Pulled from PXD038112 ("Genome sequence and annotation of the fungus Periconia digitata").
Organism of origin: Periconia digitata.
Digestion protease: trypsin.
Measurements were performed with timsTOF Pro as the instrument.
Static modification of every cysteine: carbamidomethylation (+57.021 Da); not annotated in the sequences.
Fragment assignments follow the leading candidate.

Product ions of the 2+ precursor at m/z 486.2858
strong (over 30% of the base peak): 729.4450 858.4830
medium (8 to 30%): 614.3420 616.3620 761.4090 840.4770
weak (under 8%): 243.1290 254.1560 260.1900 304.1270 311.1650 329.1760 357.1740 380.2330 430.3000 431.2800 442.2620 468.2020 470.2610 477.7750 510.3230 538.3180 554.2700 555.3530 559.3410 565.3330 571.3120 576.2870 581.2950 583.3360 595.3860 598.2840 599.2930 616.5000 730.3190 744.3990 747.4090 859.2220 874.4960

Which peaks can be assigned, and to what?
y4 at 430.3000, y5 at 559.3410, y6 at 616.3620, y7 at 729.4450, y8 at 858.4830, b2 at 243.1290, b6 at 599.2930, y8-H2O at 840.4770, parent-NH3²⁺ at 477.7750, int(LGEG) at 357.1740

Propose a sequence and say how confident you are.
IELGEGLIK
Estimated confidence: 99%

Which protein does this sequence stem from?
ACB domain-containing protein (PDIGIT_LOCUS10247, A0A9W4UKT4), residues 102 to 110.

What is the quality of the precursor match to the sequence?
The calculated m/z is 486.2922, so the error is -13.2 ppm.